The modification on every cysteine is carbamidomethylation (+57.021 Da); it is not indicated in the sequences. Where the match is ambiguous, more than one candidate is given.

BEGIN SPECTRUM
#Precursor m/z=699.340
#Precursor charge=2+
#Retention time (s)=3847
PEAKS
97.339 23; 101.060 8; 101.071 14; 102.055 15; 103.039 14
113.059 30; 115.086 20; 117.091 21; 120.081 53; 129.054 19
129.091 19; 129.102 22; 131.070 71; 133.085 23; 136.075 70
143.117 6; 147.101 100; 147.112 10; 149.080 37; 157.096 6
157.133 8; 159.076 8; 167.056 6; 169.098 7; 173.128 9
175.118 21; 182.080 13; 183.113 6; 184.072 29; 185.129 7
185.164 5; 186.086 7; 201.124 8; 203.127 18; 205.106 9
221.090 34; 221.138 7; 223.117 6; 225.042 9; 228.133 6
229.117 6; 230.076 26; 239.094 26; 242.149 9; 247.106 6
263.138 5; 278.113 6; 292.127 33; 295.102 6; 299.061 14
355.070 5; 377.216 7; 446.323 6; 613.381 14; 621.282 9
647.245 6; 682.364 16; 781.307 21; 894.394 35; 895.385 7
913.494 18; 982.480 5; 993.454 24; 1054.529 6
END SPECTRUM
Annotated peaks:
mz,ion
175.118,y1 +R
621.282,y5
781.307,y6 +C
894.394,y7 +I
993.454,y8 +V
221.090,b2 +YG
292.127,b3 +A
242.149,internal GAL
102.055,Imm-E
136.075,Imm-Y
Candidate: YGALVICETSER (0.99)
Elemental formula: C59H96N16O21S; Calculated monoisotopic mass: 1396.6657 Da; Backbone bonds with an ion: 7 of 11; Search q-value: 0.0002; Taxon: Sus scrofa; Observed mass: 1396.665 Da

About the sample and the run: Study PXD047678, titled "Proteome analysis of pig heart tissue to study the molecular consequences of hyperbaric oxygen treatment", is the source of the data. Sample: Sus scrofa domesticus. Recorded for this sample: material: heart tissue (left ventricle); treatment: control (normobaric ventilation); extract: Triton X-100 insoluble pellet (myofilaments). The proteins had been digested by trypsin. Run on Q Exactive, fragmented with HCD.